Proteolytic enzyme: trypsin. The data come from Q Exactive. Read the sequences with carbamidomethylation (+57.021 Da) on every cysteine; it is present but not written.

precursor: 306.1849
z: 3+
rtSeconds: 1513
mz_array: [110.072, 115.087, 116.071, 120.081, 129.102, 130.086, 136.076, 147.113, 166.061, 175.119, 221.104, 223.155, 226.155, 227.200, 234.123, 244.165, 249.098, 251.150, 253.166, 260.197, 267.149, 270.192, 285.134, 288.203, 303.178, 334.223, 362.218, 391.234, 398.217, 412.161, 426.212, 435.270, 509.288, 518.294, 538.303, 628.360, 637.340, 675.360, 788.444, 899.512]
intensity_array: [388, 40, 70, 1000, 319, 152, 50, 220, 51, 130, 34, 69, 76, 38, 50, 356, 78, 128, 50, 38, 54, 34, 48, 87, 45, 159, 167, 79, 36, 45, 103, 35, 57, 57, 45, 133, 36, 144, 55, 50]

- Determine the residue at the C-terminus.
  Lysine, written K.

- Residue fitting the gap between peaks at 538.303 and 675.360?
  The match is histidine (H): gap 137.057, residue mass 137.059.

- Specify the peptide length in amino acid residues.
  7 residues.

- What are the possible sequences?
  KLHFFPK
Estimated confidence: 99%

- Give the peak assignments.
  147.113 y1, 244.165 y2, 391.234 y3, 538.303 y4, 675.360 y5, 788.444 y6, 129.102 y1-H2O, 130.086 y1-NH3, 226.155 y2-H2O, 362.218 b3-NH3, 509.288 b4-NH3, 223.155 int. LH-CO, 251.150 int. LH, 285.134 int. HF, 398.217 int. LHF, 110.072 imm(H), 120.081 imm(F)

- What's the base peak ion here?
  That peak, m/z 120.081, is imm(F): the immonium ion of phenylalanine.

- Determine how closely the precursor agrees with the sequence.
  The deviation from the calculated m/z of 306.1850 is -0.2 ppm.

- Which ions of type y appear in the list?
  y1, y2, y3, y4, y5 and y6.